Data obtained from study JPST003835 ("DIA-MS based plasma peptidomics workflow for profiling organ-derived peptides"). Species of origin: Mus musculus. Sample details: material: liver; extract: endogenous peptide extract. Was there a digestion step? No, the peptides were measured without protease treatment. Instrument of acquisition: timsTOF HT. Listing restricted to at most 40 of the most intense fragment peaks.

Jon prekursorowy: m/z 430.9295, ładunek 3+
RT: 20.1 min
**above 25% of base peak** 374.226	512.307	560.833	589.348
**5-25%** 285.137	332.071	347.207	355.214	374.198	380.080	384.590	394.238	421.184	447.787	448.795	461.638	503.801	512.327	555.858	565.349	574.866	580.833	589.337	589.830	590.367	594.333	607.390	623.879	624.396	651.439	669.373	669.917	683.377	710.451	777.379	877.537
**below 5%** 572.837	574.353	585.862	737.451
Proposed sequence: LGPESRIHLLR
How sure: 99%
Formula: C57H99N19O15 | Calculated monoisotopic mass: 1289.7568 Da | Precursor mass error: +7.6 ppm | Explained intensity: 58% | Source protein: Large ribosomal subunit protein bL17m (Mrpl17, Q9D8P4) | Observed mass: 1289.767 Da
Assigned peaks:
m/z 651.439: y5
m/z 447.787: y7(2+)
m/z 512.307: y8(2+)
m/z 560.833: y9(2+)
m/z 374.226: y9(3+)
m/z 589.348: y10(2+)
m/z 877.537: y7-17
m/z 503.801: y8-17(2+)
m/z 580.833: y10-17(2+)